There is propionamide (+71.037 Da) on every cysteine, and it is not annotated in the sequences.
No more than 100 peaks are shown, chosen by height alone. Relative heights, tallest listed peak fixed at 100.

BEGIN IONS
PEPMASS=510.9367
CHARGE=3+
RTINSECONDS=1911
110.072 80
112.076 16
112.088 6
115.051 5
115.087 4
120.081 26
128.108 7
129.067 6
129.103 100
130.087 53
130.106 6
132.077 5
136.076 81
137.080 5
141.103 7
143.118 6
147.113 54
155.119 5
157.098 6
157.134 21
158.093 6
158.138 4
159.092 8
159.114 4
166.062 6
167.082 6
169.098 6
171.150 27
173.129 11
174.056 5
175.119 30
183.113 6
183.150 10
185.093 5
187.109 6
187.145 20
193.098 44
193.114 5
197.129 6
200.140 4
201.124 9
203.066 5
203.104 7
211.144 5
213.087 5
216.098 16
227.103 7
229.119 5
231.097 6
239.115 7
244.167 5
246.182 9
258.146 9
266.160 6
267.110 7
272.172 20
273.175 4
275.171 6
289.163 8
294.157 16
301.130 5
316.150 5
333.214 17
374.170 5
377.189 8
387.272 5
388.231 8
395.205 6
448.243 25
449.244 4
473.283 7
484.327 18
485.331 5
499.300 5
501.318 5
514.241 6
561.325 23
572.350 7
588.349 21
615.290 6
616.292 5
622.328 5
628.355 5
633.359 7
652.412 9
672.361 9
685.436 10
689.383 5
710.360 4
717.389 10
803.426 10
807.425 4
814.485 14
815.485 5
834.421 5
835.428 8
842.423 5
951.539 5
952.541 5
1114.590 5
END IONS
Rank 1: [+27.9949]-GYKHTLNQIDSVK, probability 60%; else GYK[+27.9949]HTLNQIDSVK, probability 25%
Source protein: Alpha-2-HS-glycoprotein (AHSG, P12763)
Protein positions: 55-67
Observed mass: 1529.788 Da
Peak assignments, assuming the first:
H immonium 110.07
y1-H2O 129.10
y1-NH3 130.09
y1-H2O 13C 130.11
Y immonium 136.08
Y immonium 13C 137.08
y1 147.11
y2 246.18
int(IDS) 316.15
y3 333.21
b3 377.19
y4 448.24
y4 13C 449.24
b4 514.24
y5 561.33
b5 615.29
b5 13C 616.29
y6-NH3 672.36
y6 689.38
b6-H2O 710.36
y7 803.43
b7 842.42

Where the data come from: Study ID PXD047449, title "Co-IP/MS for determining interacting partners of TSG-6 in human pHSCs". Source species: Homo sapiens. Recorded for this sample: material: primary hepatic stellate cells; treatment: vehicle (PBS); time: 1 h; extract: anti-His tag co-immunoprecipitation. Protease: trypsin. Mass spectrometer: Orbitrap Fusion. Fragmentation method: HCD.